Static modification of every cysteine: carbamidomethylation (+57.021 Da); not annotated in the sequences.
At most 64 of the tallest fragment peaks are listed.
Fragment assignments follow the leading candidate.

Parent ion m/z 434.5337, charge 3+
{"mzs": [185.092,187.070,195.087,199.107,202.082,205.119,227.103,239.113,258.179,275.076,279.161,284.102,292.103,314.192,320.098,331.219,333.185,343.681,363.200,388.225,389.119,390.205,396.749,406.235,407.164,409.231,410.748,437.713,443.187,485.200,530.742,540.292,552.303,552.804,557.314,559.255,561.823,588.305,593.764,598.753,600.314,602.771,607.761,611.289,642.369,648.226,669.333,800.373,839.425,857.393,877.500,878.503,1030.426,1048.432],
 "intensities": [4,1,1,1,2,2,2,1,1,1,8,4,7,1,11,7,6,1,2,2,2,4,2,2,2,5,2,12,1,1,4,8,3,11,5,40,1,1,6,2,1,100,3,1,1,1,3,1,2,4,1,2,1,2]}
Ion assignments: 331.22 (y2), 557.31 (y4), 279.16 (y4++), 343.68 (y5++), 437.71 (y7++), 530.74 (y9++), 559.26 (y10++), 602.77 (y11++), 185.09 (b2), 485.20 (b6), 314.19 (y2-NH3), 540.29 (y4-NH3), 669.33 (y5-NH3), 800.37 (y6-NH3), 857.39 (y7-NH3), 593.76 (y11-H2O++), 187.07 (internal-GE), 199.11 (internal-EP-CO), 202.08 (internal-SGG), 227.10 (internal-EP)
Possible sequences:
  PSGGEGMEPERR	very high
Molecular formula: C51H84N18O20S | Calculated monoisotopic mass: 1300.5830 Da | Matched intensity: 69% | Backbone bonds with an ion: 8 of 11 | Observed mass: 1300.579 Da | Order not fixed by the main ion series: G4-E5, P9-E10

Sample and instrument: This sample is of Homo sapiens origin. Fragmentation method: HCD.